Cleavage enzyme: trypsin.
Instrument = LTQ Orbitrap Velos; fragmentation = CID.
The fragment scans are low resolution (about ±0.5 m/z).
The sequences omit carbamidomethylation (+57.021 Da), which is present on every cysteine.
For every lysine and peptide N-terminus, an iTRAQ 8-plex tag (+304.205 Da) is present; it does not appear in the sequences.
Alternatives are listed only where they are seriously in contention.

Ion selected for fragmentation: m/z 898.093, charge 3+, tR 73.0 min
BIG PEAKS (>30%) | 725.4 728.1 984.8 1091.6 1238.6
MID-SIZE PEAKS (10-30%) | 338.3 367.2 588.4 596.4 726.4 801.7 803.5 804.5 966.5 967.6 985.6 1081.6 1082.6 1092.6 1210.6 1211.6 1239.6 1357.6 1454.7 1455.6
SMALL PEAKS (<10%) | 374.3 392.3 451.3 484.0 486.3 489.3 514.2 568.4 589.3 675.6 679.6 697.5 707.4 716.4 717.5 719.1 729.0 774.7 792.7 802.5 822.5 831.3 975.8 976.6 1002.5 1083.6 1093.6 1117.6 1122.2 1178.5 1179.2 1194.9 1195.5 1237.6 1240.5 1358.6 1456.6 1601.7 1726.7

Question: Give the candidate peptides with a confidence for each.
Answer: {"SGFEPPGDFPFEDYSQHIYR": "confident"}

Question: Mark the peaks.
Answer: 338.3 y2 | 451.3 y3 | 588.4 y4 | 716.4 y5 | 803.5 y6 | 966.5 y7 | 484.0 y7^2 | 1081.6 y8 | 1210.6 y9 | 1357.6 y10 | 679.6 y10^2 | 1454.7 y11 | 728.1 y11^2 | 1601.7 y12 | 801.7 y12^2 | 984.8 y16^2 | 392.3 b1 | 596.4 b3 | 725.4 b4 | 822.5 b5 | 1091.6 b8 | 1238.6 b9 | 1726.7 b13 | 707.4 b4-H2O | 568.4 a3 | 697.5 a4 | 589.3 y4+i | 717.5 y5+i | 726.4 b4+i | 967.6 y7+i | 1082.6 y8+i | 1092.6 b8+i | 1211.6 y9+i | 1239.6 b9+i | 1358.6 y10+i | 1455.6 y11+i

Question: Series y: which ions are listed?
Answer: y2, y3, y4, y5, y6, y7, y8, y9, y10, y11, y12 and y16.

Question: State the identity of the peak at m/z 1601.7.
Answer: The m/z 1601.7 peak is y12, meaning the last 12 residues (FPFEDYSQHIYR), charge 1+.

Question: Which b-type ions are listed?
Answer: b1, b3, b4, b5, b8, b9 and b13.

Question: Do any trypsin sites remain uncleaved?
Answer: None present.